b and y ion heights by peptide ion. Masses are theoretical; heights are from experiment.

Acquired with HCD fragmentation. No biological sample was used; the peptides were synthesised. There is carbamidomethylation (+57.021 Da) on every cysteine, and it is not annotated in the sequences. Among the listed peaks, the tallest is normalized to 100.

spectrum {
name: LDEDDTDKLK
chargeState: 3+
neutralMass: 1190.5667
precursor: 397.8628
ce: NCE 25
idx	m/z (Th)	INTENSITY [%]	annotation
1	932.384	4	b8
2	834.420	32	y7
3	719.393	13	y6
4	604.366	11	y5
5	588.215	1	b5
6	539.749	100	y9^2
7	503.319	8	y4
8	482.235	21	y8^2
9	417.714	12	y7^2
10	388.292	10	y3
11	360.200	5	y6^2
12	302.687	6	y5^2
13	260.197	6	y2
14	229.118	12	b2
15	147.113	12	y1
}

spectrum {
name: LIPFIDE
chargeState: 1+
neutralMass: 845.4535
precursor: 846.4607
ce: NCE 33
idx	m/z (Th)	INTENSITY [%]	annotation
1	620.293	100	y5
2	523.240	14	y4
3	471.297	13	b4
4	376.171	20	y3
5	263.087	20	y2
6	227.175	8	b2
7	148.060	7	y1
}

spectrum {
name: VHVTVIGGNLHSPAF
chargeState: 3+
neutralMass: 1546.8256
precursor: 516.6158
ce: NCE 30
idx	m/z (Th)	INTENSITY [%]	annotation
1	990.573	4	b10
2	899.437	11	y9
3	877.489	3	b9
4	842.416	2	y8
5	785.394	2	y7
6	763.446	1	b8
7	706.425	2	b7
8	691.881	22	b14^2
9	671.351	2	y6
10	656.362	4	b13^2
11	649.403	9	b6
12	607.836	16	b12^2
13	564.320	8	b11^2
14	536.319	43	b5
15	437.251	16	b4
16	421.208	2	y4
17	336.203	35	b3
18	334.176	3	y3
19	237.135	56	b2
20	166.086	100	y1
}

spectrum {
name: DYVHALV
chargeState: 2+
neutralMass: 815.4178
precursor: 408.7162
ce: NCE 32
idx	m/z (Th)	INTENSITY [%]	annotation
1	701.398	1	y6
2	699.346	11	b6
3	586.262	98	b5
4	538.335	24	y5
5	515.225	100	b4
6	439.266	32	y4
7	378.166	5	b3
8	350.177	10	b6^2
9	302.207	1	y3
10	293.635	4	b5^2
11	279.098	25	b2
12	258.116	7	b4^2
13	231.170	9	y2
14	118.086	94	y1
}

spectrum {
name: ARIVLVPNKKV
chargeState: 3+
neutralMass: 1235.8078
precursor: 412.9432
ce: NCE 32
idx	m/z (Th)	INTENSITY [%]	annotation
1	684.440	1	y6
2	652.450	12	b6
3	585.372	33	y5
4	553.382	100	b5
5	488.319	7	y4
6	440.298	45	b4
7	374.276	9	y3
8	341.230	6	b3
9	293.190	17	y5^2
10	246.181	8	y2
11	228.146	4	b2
12	220.653	1	b4^2
13	118.086	1	y1
}

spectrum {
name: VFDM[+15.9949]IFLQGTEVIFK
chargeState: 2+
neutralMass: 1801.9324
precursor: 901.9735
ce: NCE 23
idx	m/z (Th)	INTENSITY [%]	annotation
1	1556.803	6	y13
2	1509.766	10	b13
3	1441.776	3	y12
4	1396.682	13	b12
5	1297.613	6	b11
6	1294.741	19	y11
7	1181.656	100	y10
8	1067.523	6	b9
9	1034.588	65	y9
10	1010.502	35	b8
11	921.504	71	y8
12	882.443	42	b7
13	852.439	10	y14^2
14	793.445	90	y7
15	778.905	23	y13^2
16	769.359	35	b6
17	736.424	13	y6
18	721.392	10	y12^2
19	635.376	10	y5
20	622.291	58	b5
21	509.206	32	b4
22	506.334	13	y4
23	407.265	39	y3
24	362.171	10	b3
25	294.181	52	y2
26	247.144	10	b2
27	147.113	13	y1
}

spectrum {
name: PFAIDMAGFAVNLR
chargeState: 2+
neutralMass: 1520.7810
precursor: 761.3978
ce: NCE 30
idx	m/z (Th)	INTENSITY [%]	annotation
1	1424.735	5	y13
2	1277.667	31	y12
3	1206.630	25	y11
4	1093.546	77	y10
5	978.519	46	y9
6	847.478	59	y8
7	776.441	76	y7
8	746.354	8	b7
9	719.420	14	y6
10	675.317	5	b6
11	572.352	18	y5
12	544.277	32	b5
13	501.314	5	y4
14	429.250	20	b4
15	402.246	19	y3
16	316.166	100	b3
17	288.203	4	y2
18	245.128	58	b2
19	175.119	22	y1
}

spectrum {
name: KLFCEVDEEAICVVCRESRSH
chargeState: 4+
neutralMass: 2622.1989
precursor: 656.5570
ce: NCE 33
idx	m/z (Th)	INTENSITY [%]	annotation
1	1221.546	5	b10
2	1150.509	4	b9
3	1021.466	9	b8
4	973.446	1	y16^2
5	923.912	13	y15^2
6	892.423	12	b7
7	866.399	11	y14^2
8	801.877	21	y13^2
9	794.373	2	b19^3
10	777.396	10	b6
11	737.356	50	y12^2
12	701.838	51	y11^2
13	678.328	17	b5
14	649.300	1	y16^3
15	645.296	100	y10^2
16	615.284	2	y5
17	575.758	2	b9^2
18	565.280	26	y9^2
19	549.285	6	b4
20	515.746	16	y8^2
21	511.237	2	b8^2
22	486.242	6	y4
23	468.227	3	y11^3
24	466.212	5	y7^2
25	446.715	2	b7^2
26	430.533	5	y10^3
27	389.255	8	b3
28	386.196	1	y6^2
29	339.668	1	b5^2
30	242.186	4	b2
31	156.077	28	y1
}

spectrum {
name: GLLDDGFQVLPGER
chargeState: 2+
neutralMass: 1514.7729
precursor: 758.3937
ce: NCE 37
idx	m/z (Th)	INTENSITY [%]	annotation
1	1345.675	3	y12
2	1232.591	19	y11
3	1117.564	17	y10
4	1002.537	29	y9
5	945.515	13	y8
6	798.447	23	y7
7	670.388	25	y6
8	571.320	38	y5
9	514.251	1	b5
10	458.236	100	y4
11	399.224	3	b4
12	361.183	4	y3
13	304.162	1	y2
14	284.197	3	b3
15	175.119	21	y1
16	171.113	12	b2
}

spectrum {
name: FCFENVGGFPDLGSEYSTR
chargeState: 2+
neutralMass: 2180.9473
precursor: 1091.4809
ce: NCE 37
idx	m/z (Th)	INTENSITY [%]	annotation
1	1598.745	11	y15
2	1484.702	18	y14
3	1385.633	92	y13
4	1328.612	18	y12
5	1271.590	11	y11
6	1124.522	86	y10
7	1027.469	9	y9
8	912.442	100	y8
9	799.358	22	y7
10	797.329	6	b6
11	742.337	7	y6
12	655.305	7	y5
13	584.217	11	b4
14	526.262	26	y4
15	455.175	13	b3
16	363.199	10	y3
17	308.106	59	b2
18	276.167	4	y2
19	175.119	18	y1
}

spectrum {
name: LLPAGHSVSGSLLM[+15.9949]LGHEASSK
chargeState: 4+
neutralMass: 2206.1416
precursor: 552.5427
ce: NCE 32
idx	m/z (Th)	INTENSITY [%]	annotation
1	1088.541	6	y10
2	1006.532	6	b11
3	975.456	13	y9
4	906.949	5	y18^2
5	878.438	4	y17^2
6	828.421	23	y8
7	809.909	11	y16^2
8	766.393	6	y15^2
9	716.859	37	y14^2
10	715.337	37	y7
11	698.693	3	y21^3
12	673.343	10	y13^2
13	660.998	100	y20^3
14	658.315	13	y6
15	644.832	4	y12^2
16	628.648	8	y19^3
17	604.969	8	y18^3
18	601.316	9	y11^2
19	585.961	8	y17^3
20	544.774	15	y10^2
21	521.257	9	y5
22	503.769	14	b11^2
23	488.232	11	y9^2
24	414.714	5	y8^2
25	392.214	7	y4
26	388.227	2	b8^2
27	358.172	3	y7^2
28	329.661	6	y6^2
29	321.177	6	y3
30	234.145	6	y2
31	227.175	28	b2
32	147.113	8	y1
}

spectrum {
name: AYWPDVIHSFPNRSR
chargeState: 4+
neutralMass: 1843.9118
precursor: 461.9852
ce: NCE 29
idx	m/z (Th)	INTENSITY [%]	annotation
1	863.448	4	y7
2	776.416	2	y6
3	712.873	94	y12^2
4	664.347	77	y11^2
5	629.348	5	y5
6	606.833	66	y10^2
7	557.299	40	y9^2
8	537.611	5	y13^3
9	500.757	58	y8^2
10	491.743	4	b8^2
11	475.585	100	y12^3
12	443.234	7	y11^3
13	432.228	29	y7^2
14	404.891	9	y10^3
15	388.712	6	y6^2
16	371.869	1	y9^3
17	334.174	9	y8^3
18	315.178	4	y5^2
19	262.151	1	y2
20	235.108	16	b2
21	178.103	1	y4^3
22	175.119	5	y1
}

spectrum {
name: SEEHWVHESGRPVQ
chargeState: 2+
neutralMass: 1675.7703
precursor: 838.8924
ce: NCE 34
idx	m/z (Th)	INTENSITY [%]	annotation
1	1460.703	2	y12
2	1334.587	2	b11
3	1331.660	5	y11
4	1194.601	53	y10
5	1121.465	1	b9
6	1034.433	5	b8
7	1008.522	77	y9
8	909.454	100	y8
9	905.390	6	b7
10	772.395	33	y7
11	768.331	25	b6
12	765.858	4	b13^2
13	730.855	5	y12^2
14	716.324	2	b12^2
15	669.263	44	b5
16	667.797	3	b11^2
17	666.334	20	y11^2
18	643.352	33	y6
19	597.804	4	y10^2
20	556.320	8	y5
21	499.299	2	y4
22	483.183	66	b4
23	346.124	2	b3
24	343.198	11	y3
25	246.145	2	y2
26	217.082	8	b2
27	147.076	7	y1
}